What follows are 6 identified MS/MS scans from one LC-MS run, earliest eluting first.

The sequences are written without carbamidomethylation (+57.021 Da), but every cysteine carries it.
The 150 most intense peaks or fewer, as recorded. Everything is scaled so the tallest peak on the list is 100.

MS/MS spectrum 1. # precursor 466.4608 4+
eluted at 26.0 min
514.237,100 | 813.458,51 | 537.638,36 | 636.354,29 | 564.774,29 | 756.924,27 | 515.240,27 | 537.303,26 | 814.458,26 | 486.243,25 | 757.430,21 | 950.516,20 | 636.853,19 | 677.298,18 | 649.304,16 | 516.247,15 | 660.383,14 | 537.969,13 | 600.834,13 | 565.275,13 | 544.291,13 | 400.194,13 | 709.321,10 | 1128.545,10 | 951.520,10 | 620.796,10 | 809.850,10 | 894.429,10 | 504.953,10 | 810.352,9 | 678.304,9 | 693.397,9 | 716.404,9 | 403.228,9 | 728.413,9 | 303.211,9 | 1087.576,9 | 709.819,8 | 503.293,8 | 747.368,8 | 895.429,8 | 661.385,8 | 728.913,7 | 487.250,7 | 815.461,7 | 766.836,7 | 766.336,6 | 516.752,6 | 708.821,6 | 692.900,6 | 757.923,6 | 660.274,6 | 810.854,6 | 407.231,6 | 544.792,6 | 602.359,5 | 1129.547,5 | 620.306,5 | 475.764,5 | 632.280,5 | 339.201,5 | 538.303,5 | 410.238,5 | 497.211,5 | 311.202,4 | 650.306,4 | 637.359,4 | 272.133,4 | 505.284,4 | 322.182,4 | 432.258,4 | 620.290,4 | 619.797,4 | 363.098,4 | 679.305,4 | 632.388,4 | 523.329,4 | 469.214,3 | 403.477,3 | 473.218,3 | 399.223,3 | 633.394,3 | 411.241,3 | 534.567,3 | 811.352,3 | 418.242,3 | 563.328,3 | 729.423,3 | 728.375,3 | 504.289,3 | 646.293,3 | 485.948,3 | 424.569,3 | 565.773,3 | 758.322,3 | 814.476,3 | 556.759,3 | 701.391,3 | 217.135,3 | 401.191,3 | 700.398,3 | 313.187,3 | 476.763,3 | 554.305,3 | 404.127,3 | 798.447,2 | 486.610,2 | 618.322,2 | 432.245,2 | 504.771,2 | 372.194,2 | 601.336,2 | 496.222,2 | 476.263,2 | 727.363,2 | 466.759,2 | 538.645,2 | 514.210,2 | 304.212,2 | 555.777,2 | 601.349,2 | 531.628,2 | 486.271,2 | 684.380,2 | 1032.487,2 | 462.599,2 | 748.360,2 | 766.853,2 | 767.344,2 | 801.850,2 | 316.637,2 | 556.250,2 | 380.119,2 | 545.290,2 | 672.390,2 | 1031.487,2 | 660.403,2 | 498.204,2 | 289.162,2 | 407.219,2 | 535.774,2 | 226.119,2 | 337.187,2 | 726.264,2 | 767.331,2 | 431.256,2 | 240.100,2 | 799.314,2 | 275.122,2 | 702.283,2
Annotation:
| m/z | ion |
|---|---|
| 564.774 | y9++ |
| 565.275 | y9++ isotope |
| 709.321 | y11++ isotope |
| 1128.545 | y9 |
| 809.850 | y13++ |
| 894.429 | y7 |
| 810.352 | y13++ isotope |
| 303.211 | y2 |
| 709.819 | y11++ 2nd isotope |
| 747.368 | y6 |
| 895.429 | y7 isotope |
| 766.836 | y12++ isotope |
| 766.336 | y12++ |
| 708.821 | y11++ |
| 810.854 | y13++ 2nd isotope |
| 1129.547 | y9 isotope |
| 620.290 | y10-NH3++ |
| 619.797 | y10-H2O++ |
| 811.352 | y13++ 3rd isotope |
| 418.242 | y3 |
| 565.773 | y9++ 2nd isotope |
| 217.135 | a2 |
| 618.322 | y5 |
| 304.212 | y2 isotope |
| 555.777 | y9-H2O++ |
| 1032.487 | y8 isotope |
| 767.344 | y12++ 2nd isotope |
| 1031.487 | y8 |
| 767.331 | y12++ 2nd isotope |
Possible sequences: {"MISDCQPHFEEADRK": "highly likely, 90%"}

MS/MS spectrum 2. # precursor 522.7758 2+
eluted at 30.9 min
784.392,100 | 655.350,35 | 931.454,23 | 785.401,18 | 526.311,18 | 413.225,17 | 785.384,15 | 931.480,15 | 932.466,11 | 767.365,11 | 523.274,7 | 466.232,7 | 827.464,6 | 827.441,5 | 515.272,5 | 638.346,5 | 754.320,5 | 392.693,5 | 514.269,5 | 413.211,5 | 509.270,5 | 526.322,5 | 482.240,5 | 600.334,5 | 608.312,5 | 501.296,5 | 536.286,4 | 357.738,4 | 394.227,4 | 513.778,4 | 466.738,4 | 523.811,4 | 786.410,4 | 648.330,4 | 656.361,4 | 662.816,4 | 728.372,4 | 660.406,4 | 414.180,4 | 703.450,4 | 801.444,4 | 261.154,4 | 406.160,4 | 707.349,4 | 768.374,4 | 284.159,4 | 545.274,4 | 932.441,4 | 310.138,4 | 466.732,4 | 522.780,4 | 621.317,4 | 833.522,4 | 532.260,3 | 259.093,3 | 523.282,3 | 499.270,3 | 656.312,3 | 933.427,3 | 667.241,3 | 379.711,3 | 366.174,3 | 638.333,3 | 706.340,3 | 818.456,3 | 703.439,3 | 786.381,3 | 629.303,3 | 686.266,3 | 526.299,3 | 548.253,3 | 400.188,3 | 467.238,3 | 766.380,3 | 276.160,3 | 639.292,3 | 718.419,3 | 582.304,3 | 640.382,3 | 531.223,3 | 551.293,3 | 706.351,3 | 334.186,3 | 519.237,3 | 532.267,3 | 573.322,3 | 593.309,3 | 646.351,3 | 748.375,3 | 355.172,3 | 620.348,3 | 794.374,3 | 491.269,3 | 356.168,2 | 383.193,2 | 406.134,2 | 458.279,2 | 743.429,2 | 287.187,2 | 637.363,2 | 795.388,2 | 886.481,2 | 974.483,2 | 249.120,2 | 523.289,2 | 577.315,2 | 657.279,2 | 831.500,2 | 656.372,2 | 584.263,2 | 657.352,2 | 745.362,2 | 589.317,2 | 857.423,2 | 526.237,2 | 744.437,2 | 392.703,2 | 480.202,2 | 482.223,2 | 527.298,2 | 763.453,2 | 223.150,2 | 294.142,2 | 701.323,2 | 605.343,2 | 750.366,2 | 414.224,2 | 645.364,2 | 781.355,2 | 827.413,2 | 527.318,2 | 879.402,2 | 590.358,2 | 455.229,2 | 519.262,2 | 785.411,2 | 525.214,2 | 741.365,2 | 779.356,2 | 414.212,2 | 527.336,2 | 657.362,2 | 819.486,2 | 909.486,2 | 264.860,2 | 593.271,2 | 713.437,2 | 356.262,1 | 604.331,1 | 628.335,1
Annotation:
| m/z | ion |
|---|---|
| 784.392 | y6 |
| 655.350 | y5 |
| 931.454 | y7 |
| 785.401 | y6 isotope |
| 526.311 | y4 |
| 413.225 | y3 |
| 767.365 | y6-NH3 |
| 466.232 | y7++ |
| 514.269 | parent-NH3++ |
| 513.778 | parent-H2O++ |
| 786.410 | y6 2nd isotope |
| 406.160 | internal-FEE |
| 768.374 | y6-NH3 isotope |
| 466.732 | y7++ isotope |
| 259.093 | internal-EE |
| 638.333 | y5-NH3 |
| 467.238 | y7++ 2nd isotope |
| 766.380 | y6-H2O |
| 519.237 | b4 |
| 392.703 | y6++ |
| 527.318 | y4 isotope |
Possible sequences: {"LFEELHTR": "almost certain, 98%"}

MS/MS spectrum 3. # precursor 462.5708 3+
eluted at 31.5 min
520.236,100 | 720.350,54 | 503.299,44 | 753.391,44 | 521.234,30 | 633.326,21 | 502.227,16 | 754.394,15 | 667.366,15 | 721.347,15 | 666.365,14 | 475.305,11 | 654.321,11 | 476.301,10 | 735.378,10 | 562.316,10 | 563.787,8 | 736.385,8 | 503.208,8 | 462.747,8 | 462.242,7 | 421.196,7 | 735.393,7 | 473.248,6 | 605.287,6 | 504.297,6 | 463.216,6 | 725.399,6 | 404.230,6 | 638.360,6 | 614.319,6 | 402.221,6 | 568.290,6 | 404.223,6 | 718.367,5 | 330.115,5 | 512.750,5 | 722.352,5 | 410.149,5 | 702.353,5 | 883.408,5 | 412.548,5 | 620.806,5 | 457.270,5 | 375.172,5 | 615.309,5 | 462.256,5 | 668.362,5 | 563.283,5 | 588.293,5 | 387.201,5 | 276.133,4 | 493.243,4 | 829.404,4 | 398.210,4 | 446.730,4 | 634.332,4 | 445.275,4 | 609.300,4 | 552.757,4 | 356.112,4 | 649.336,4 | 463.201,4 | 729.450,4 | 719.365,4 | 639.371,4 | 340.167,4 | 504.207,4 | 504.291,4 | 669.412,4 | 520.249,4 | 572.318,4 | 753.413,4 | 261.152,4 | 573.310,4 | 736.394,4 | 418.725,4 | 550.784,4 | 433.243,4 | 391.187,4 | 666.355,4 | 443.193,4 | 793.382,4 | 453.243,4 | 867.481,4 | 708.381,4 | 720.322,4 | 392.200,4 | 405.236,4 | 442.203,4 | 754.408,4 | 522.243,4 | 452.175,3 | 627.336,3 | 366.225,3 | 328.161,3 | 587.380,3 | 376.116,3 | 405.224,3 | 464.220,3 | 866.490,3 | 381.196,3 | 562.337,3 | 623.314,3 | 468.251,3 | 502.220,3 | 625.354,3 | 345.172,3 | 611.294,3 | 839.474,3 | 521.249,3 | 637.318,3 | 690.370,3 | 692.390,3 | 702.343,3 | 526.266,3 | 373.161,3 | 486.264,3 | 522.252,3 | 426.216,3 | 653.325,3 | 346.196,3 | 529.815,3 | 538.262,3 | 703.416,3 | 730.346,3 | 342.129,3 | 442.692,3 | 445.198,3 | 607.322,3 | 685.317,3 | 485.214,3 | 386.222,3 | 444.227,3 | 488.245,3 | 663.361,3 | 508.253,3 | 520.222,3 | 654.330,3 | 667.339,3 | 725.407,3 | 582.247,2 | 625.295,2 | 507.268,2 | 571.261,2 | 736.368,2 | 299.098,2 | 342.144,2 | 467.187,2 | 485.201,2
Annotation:
| m/z | ion |
|---|---|
| 520.236 | y5 |
| 720.350 | y7 |
| 503.299 | b4 |
| 753.391 | b6 |
| 633.326 | y6 |
| 502.227 | y5-H2O |
| 754.394 | b6 isotope |
| 721.347 | y7 isotope |
| 666.365 | b5 |
| 475.305 | a4 |
| 735.378 | b6-H2O |
| 736.385 | b6-H2O isotope |
| 503.208 | y5-NH3 |
| 504.297 | b4 isotope |
| 725.399 | a6 |
| 404.230 | b3 |
| 722.352 | y7 2nd isotope |
| 883.408 | y8 |
| 620.806 | y11-NH3++ |
| 615.309 | y6-H2O |
| 563.283 | b10++ |
| 387.201 | b3-NH3 |
| 276.133 | internal-FQ |
| 634.332 | y6 isotope |
| 649.336 | b5-NH3 |
| 504.207 | y5-NH3 isotope |
| 261.152 | y2 |
| 453.243 | b8-H2O++ |
| 442.203 | y8++ |
| 866.490 | b7 |
| 611.294 | b11-H2O++ |
| 702.343 | y7-H2O |
| 486.264 | b4-NH3 |
| 445.198 | y4-H2O |
| 386.222 | b3-H2O |
| 736.368 | b6-NH3 |
Possible sequences: {"KFQVYSIGSDNK": "almost certain, 99%"}

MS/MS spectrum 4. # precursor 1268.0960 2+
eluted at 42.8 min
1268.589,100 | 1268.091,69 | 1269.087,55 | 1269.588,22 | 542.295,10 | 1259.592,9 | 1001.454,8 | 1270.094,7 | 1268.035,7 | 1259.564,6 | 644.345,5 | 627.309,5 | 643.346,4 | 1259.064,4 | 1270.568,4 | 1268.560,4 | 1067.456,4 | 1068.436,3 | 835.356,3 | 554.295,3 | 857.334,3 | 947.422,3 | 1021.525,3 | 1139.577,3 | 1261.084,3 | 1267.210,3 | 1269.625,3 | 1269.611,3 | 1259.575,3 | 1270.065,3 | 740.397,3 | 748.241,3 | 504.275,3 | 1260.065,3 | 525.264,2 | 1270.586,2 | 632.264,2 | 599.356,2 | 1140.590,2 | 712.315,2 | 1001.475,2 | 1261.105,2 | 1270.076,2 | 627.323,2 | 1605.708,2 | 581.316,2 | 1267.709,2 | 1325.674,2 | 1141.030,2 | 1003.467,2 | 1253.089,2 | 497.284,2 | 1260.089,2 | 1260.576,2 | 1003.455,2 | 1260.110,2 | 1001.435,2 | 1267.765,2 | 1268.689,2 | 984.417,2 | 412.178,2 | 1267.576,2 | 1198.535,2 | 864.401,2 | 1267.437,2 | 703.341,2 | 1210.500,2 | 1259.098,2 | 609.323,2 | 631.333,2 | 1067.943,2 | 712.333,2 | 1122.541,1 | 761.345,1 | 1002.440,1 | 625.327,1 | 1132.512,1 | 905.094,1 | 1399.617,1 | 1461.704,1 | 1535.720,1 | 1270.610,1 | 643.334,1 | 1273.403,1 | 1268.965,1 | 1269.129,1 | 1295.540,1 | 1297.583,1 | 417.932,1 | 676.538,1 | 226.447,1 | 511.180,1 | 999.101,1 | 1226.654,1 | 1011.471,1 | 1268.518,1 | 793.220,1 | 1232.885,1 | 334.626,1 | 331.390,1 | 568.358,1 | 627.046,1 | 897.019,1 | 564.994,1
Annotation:
| m/z | ion |
|---|---|
| 1268.589 | parent++ isotope |
| 1268.091 | parent++ |
| 1269.087 | parent++ 2nd isotope |
| 1269.588 | parent++ 3rd isotope |
| 542.295 | b5 |
| 1259.592 | parent-NH3++ |
| 1001.454 | y9 |
| 643.346 | b6 |
| 1139.577 | b11 |
| 740.397 | b7 |
| 525.264 | b5-NH3 |
| 1140.590 | b11 isotope |
| 1605.708 | y14-H2O |
| 1260.089 | parent-NH3++ isotope |
| 984.417 | y9-NH3 |
| 412.178 | b4-NH3 |
| 703.341 | y6 |
| 1259.098 | parent-H2O++ |
| 1122.541 | b11-NH3 |
| 625.327 | b6-H2O |
| 1132.512 | y10 |
| 1295.540 | y11 |
Possible sequences: {"QQATLTPGDVQTYMPSNPDETNK": "highly likely, 90%"}

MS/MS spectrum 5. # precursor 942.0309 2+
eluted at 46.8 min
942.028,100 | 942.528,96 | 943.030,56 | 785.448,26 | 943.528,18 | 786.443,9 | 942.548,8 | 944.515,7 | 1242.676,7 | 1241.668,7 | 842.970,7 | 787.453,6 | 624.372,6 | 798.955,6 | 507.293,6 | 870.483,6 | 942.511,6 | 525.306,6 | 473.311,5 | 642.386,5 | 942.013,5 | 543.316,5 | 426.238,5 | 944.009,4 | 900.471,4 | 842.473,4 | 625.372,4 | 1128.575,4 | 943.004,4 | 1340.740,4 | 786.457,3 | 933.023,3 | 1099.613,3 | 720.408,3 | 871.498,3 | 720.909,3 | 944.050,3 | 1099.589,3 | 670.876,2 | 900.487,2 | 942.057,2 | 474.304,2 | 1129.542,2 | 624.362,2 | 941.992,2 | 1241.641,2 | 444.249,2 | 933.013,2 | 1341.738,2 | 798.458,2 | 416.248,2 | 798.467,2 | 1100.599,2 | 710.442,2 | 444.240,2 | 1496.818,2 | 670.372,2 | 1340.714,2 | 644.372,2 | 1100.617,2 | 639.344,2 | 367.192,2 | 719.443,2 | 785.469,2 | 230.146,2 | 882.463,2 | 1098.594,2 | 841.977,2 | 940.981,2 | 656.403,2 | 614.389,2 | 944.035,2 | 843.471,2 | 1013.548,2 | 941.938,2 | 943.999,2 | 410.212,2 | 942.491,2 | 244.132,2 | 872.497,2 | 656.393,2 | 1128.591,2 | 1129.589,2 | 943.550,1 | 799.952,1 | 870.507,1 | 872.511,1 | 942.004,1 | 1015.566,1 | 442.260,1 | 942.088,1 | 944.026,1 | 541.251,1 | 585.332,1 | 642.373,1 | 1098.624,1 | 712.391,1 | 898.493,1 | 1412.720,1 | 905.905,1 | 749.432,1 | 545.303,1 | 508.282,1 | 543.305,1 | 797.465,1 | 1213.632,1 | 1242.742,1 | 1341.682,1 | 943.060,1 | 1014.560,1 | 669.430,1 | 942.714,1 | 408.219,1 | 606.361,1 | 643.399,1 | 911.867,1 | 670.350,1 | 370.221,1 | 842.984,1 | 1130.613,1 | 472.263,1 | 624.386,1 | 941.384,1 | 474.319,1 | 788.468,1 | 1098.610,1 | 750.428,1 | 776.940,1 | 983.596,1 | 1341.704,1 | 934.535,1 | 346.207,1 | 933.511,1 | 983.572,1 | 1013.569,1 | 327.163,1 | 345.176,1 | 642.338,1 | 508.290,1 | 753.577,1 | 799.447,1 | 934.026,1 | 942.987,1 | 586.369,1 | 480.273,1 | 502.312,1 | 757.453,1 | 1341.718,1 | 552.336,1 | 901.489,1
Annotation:
| m/z | ion |
|---|---|
| 942.028 | parent++ |
| 785.448 | y8 |
| 1242.676 | y12 isotope |
| 1241.668 | y12 |
| 624.372 | b7-H2O |
| 507.293 | y10++ |
| 870.483 | b9 |
| 525.306 | b6-H2O |
| 473.311 | y4 |
| 642.386 | b7 |
| 543.316 | b6 |
| 426.238 | b5-H2O |
| 900.471 | y9 |
| 625.372 | b7-H2O isotope |
| 1340.740 | y13 |
| 786.457 | y8 isotope |
| 933.023 | parent-H2O++ |
| 720.408 | y14++ |
| 720.909 | y14++ isotope |
| 670.876 | y13++ |
| 444.249 | b5 |
| 798.458 | y16++ |
| 416.248 | a5 |
| 1496.818 | y15 |
| 882.463 | y9-H2O |
| 841.977 | y17++ |
| 614.389 | a7 |
| 1128.591 | y11 |
| 1129.589 | y11 isotope |
| 474.319 | y4 isotope |
| 1098.610 | b11 |
| 983.572 | b10 |
| 1013.569 | y10 |
Possible sequences: {"TVSVGVVLDIDPGSAPTKK": "almost certain, 99%"}

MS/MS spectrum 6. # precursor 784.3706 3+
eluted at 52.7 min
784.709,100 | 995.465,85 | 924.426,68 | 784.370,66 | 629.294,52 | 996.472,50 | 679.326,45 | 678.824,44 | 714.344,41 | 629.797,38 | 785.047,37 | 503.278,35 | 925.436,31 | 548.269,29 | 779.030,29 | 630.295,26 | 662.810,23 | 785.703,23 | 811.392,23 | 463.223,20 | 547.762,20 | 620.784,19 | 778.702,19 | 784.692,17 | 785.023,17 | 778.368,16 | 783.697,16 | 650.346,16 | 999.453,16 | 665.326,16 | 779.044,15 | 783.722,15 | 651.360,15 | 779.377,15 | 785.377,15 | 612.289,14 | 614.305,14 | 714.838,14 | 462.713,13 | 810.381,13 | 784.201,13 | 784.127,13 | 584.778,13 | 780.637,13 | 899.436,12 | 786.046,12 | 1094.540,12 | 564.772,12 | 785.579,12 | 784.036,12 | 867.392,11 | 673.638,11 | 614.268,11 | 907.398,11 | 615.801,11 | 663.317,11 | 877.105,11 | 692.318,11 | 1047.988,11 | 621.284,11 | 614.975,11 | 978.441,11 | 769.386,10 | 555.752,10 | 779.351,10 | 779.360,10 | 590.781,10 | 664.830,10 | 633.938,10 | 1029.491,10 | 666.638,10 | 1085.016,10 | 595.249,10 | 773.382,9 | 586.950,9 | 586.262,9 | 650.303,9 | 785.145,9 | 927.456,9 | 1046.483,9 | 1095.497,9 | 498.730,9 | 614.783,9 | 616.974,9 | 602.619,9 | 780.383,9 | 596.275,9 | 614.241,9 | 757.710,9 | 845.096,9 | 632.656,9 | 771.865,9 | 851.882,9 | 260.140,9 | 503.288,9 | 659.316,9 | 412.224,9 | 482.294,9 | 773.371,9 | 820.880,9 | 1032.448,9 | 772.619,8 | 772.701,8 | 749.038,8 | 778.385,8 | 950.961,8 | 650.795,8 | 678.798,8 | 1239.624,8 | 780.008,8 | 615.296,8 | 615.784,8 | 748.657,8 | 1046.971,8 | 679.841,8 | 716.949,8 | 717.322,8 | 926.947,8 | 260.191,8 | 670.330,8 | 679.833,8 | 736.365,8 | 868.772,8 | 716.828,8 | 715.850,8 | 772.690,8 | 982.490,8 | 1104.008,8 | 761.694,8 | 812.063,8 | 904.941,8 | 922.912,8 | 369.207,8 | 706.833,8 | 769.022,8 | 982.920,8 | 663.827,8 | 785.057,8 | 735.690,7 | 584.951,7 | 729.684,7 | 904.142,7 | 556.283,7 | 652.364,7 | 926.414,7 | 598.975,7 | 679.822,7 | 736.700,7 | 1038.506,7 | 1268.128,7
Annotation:
| m/z | ion |
|---|---|
| 784.709 | parent+++ isotope |
| 995.465 | y8 |
| 924.426 | y7 |
| 784.370 | parent+++ |
| 629.294 | b12++ |
| 996.472 | y8 isotope |
| 679.326 | b13++ isotope |
| 678.824 | b13++ |
| 714.344 | b14++ |
| 629.797 | b12++ isotope |
| 785.047 | parent+++ 2nd isotope |
| 503.278 | y4 |
| 925.436 | y7 isotope |
| 779.030 | parent-H2O+++ 2nd isotope |
| 630.295 | b12++ 2nd isotope |
| 662.810 | y11++ |
| 547.762 | y9++ |
| 620.784 | b12-NH3++ |
| 778.702 | parent-H2O+++ isotope |
| 778.368 | parent-H2O+++ |
| 650.346 | y5 |
| 785.377 | parent+++ 3rd isotope |
| 612.289 | y10++ |
| 462.713 | y7++ |
| 810.381 | y6 |
| 1094.540 | y9 |
| 564.772 | b11++ |
| 867.392 | b8-H2O |
| 907.398 | y7-NH3 |
| 663.317 | y11++ isotope |
| 621.284 | b12-NH3++ isotope |
| 978.441 | y8-NH3 |
| 779.360 | parent-H2O+++ 3rd isotope |
| 1046.483 | y19++ |
| 260.140 | b2 |
| 679.833 | b13++ 2nd isotope |
| 904.941 | y16++ |
| 679.822 | b13++ 2nd isotope |
Possible sequences: {"MKPGEIDNAATEVANCFDQLK": "almost certain, 99%"}

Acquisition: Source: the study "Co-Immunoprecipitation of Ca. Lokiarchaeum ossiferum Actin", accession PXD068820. Sampled organism(s): Candidatus Lokiarchaeum ossiferum. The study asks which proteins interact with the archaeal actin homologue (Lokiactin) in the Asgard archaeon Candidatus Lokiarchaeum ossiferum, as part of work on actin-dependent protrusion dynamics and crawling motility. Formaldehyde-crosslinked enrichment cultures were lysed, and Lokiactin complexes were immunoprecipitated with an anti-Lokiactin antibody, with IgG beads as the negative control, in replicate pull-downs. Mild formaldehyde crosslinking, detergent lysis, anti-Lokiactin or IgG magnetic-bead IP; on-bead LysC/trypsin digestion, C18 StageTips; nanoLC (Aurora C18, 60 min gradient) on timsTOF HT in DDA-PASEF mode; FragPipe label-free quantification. Sample conditions: material: formaldehyde-crosslinked cell lysate; treatment: anti-Lokiactin antibody pull-down; extract: immunoprecipitation, on-bead digest. Protein digestion was performed with trypsin. What were the spectra measured on? timsTOF HT.